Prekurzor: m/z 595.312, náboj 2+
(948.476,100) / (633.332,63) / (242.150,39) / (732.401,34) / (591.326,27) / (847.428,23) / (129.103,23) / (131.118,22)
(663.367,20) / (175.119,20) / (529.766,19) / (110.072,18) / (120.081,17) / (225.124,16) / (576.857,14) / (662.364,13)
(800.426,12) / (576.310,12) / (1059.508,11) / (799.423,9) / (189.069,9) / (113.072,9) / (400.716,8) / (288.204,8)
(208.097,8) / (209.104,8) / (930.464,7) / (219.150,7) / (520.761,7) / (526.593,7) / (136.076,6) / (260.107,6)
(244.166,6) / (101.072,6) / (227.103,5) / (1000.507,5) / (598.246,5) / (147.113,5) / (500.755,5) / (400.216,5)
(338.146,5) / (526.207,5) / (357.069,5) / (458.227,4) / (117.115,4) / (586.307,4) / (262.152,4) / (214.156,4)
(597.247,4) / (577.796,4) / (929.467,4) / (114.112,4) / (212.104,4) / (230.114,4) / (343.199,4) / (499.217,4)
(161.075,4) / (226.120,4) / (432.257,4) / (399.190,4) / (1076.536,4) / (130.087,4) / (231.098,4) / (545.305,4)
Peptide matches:
1. IQTDVGGSGLSR [near certain]
Chemical formula: C48H84N16O19; Calculated mass: 1188.6099 Da; Cleavages seen: 9 of 11; Source protein: Isobutyryl-CoA dehydrogenase, mitochondrial (ACAD8, Q9UKU7); Order not fixed by the main ion series: G7-S8, G9-L10
Explained peaks:
- y(1), 175.12
- y(2), 262.15
- y(4), 432.26
- y(6), 576.31
- y(7), 633.33
- y(8), 732.40
- y(9), 847.43
- y(10), 948.48
- y(11), 1076.54
- b(2), 242.15
- b(3), 343.20
- b(4), 458.23
- y(10)-H2O, 930.46
- y(11)-NH3, 1059.51
- y(11)-H2O++, 529.77
- b(2)-NH3, 225.12
- a(2), 214.16
- precursor-H2O++, 586.31
- internal QT-H2O, 212.10
- internal QT, 230.11
- imm. Q, 101.07
Another precursor seems to contribute: GMAEHAPATFR, 2+, precursor 594.29. Ions: b(2) 189.07, b(3) 260.11, b(5) 526.21, y(5) 591.33, b(6) 597.25, y(6) 662.36, y(7) 799.42

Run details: The sample was taken from Homo sapiens. Conditions of this sample: material: kidney tissue; method: LC-MS/MS, Q Exactive HF. The fragments were produced by HCD.